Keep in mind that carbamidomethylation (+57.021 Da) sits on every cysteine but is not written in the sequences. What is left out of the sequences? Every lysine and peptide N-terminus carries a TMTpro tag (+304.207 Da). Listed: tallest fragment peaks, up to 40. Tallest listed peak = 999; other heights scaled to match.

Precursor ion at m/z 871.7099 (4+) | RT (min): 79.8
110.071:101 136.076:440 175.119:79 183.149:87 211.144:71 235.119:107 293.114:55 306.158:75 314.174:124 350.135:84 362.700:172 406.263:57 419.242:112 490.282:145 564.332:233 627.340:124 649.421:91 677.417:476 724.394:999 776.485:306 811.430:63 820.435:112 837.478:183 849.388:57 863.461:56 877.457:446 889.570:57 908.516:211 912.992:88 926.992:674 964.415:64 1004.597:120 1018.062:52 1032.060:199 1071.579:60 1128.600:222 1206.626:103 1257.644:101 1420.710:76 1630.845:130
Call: TTGIVLDSGDGVTHN(-17.03)VPIYEGYALPHAIMR
Match probability: 0.35
Fragment matches:
ion	m/z
y(1)	175.119
y(2)	306.158
y(3)	419.242
y(4)	490.282
y(5)	627.340
y(5)^2	314.174
y(6)	724.394
y(6)^2	362.700
y(7)	837.478
y(8)	908.516
y(9)	1071.579
y(10)	1128.600
y(11)	1257.644
y(12)	1420.710
y(14)	1630.845
b(1)	406.263
b(3)	564.332
b(4)	677.417
b(5)	776.485
b(6)	889.570
b(7)	1004.597
a(4)	649.421
int(PI-CO)	183.149
int(PI)	211.144
int(PH)	235.119
int(YE)	293.114
int(YEG)	350.135
H immonium	110.071
Y immonium	136.076

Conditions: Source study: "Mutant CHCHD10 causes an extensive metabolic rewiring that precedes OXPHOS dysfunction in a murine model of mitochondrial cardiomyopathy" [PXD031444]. This one is from Mus musculus. The sample: material: heart. Digestion protease: trypsin. MS2 spectra: HCD, acquired on Orbitrap Fusion Lumos.